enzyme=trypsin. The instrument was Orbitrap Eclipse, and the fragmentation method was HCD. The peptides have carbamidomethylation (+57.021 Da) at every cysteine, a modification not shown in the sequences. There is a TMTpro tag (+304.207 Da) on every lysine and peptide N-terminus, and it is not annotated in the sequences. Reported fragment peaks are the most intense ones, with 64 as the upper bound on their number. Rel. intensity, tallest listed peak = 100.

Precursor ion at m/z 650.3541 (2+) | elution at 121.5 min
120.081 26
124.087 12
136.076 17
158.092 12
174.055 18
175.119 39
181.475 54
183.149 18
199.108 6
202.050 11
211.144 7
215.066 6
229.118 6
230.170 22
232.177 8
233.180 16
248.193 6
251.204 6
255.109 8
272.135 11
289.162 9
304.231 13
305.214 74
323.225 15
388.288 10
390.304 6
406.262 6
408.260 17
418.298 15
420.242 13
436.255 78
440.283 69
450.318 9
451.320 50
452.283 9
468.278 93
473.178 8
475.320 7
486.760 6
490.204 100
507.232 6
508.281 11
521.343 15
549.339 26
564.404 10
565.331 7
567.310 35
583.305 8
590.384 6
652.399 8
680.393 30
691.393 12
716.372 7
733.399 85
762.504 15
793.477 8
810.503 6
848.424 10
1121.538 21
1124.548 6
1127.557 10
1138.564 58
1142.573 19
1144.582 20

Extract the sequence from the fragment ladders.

The precursor, m/z 650.3541 with charge state 2+, has neutral mass 1298.694 Da.

y ladder as read from the C-terminus, with water plus a proton (19.018) as the base:
y1 175.119: +156.101 = R
y2 289.162: +114.043 = N
y? 507.232: +218.070 = perhaps A + M(+15.99), or M + S (order unknown)
y? 733.399: +226.167 = a gap consistent with L/I + L/I
y? 848.424: +115.025 = D
From the final y ion to the full peptide (MH+): 451.28 = F with the terminal +304.21

For the b series, read from the N-terminus and start from a proton (1.007):
b1 452.283: +451.276 = F with the terminal +304.21
b2 567.310: +115.027 = D
b3 680.393: +113.083 = L/I
b4 793.477: +113.084 = L/I
From the final b ion to the whole peptide (MH+ minus water): 488.21 = residues not identified by this step

The steps fix FDLL<gap 218.070>NR, where a mass stands for residues that they leave open. Mass does not tell L from I, so L stands for either.

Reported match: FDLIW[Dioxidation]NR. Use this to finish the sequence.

218.070 = W[Dioxidation] (calculated 218.069)
Calculated mass 1298.694 Da; observed 1298.694 Da.

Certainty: high, 90%
Peak assignments:
imm. F	120.081
y1-NH3	158.092
y1	175.119
y2-NH3	272.135
y2	289.162
tag ion	305.214
b1	452.283
y3-NH3	490.204
y3	507.232
b2	567.310
a3	652.399
b3	680.393
y5-NH3	716.372
y5	733.399
b4	793.477
y6	848.424